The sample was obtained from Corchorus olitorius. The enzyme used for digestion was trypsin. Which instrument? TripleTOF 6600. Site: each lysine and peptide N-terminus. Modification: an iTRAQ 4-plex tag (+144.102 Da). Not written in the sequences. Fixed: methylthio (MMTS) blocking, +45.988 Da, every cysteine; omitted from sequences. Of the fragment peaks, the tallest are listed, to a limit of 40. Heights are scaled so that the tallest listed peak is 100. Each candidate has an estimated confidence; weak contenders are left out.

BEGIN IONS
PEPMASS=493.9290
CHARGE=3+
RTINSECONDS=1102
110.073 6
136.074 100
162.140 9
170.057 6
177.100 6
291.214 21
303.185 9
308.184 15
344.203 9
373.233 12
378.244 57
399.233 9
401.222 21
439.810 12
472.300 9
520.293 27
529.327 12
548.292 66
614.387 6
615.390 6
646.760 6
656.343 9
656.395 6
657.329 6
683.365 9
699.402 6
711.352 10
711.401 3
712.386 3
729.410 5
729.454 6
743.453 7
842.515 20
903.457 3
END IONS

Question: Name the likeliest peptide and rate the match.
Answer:
* AQGFYLYDSK (very high)

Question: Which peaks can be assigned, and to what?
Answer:
m/z 136.07: Imm-Y
m/z 291.21: y1
m/z 344.20: b2
m/z 373.23: a3
m/z 378.24: y2
m/z 401.22: b3
m/z 548.29: b4
m/z 656.34: y4
m/z 683.37: a5
m/z 711.35: b5

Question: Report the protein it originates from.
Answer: Dirigent protein (COLO4_21757, A0A1R3IR96), residues 51 to 60.

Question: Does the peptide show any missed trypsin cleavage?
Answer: None present.